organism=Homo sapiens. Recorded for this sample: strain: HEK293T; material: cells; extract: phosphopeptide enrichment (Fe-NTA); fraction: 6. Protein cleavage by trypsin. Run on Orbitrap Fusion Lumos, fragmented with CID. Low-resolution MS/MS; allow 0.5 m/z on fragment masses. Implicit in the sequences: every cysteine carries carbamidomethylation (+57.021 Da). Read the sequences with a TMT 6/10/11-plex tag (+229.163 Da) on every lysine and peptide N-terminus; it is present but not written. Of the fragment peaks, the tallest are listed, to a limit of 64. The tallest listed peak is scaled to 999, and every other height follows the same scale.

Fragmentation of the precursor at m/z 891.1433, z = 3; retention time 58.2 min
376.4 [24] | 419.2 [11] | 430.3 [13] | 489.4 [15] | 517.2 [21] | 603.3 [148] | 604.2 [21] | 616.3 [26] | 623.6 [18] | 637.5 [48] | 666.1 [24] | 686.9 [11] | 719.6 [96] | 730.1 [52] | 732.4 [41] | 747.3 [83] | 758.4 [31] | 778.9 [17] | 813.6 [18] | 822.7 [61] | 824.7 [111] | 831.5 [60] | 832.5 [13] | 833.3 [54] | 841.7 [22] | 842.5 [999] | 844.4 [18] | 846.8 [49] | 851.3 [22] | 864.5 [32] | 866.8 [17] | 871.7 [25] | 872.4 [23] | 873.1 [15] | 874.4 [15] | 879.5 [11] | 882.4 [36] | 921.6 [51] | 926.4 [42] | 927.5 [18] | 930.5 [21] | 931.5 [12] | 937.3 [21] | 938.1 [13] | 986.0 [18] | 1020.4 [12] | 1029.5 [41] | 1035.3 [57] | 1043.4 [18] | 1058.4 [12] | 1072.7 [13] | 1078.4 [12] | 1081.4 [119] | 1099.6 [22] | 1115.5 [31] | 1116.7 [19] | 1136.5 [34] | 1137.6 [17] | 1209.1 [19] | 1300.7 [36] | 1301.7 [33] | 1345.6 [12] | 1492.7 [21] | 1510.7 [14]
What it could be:
#1 TVSPGSVS[Phospho]PIHGQGQVVENLK, probability 60%
#2 TVSPGS[Phospho]VSPIHGQGQVVENLK, probability 35%
These differ only in where the modification sits.
Source protein: Intersectin-2 (ITSN2, Q9NZM3)
Taxon: Homo sapiens
Measured neutral mass: 2670.408 Da
Ions assigned, taking the likeliest candidate: 376.4 y1; 517.2 b3; 603.3 y3; 604.2 y3 13C; 637.5 b11-H3PO4++; 666.1 b12-H3PO4++; 719.6 y11++; 730.1 b13-H3PO4++; 732.4 y4; 822.7 b15-H3PO4++; 824.7 y13++; 831.5 y5; 832.5 y5 13C; 921.6 b17-H3PO4++; 926.4 b8-H3PO4; 927.5 b8-H3PO4 13C; 930.5 y6; 931.5 y6 13C; 1099.6 b20-H3PO4++; 1115.5 y8; 1116.7 y8 13C; 1136.5 b10-H3PO4; 1137.6 b10-H3PO4 13C; 1300.7 y10; 1301.7 y10 13C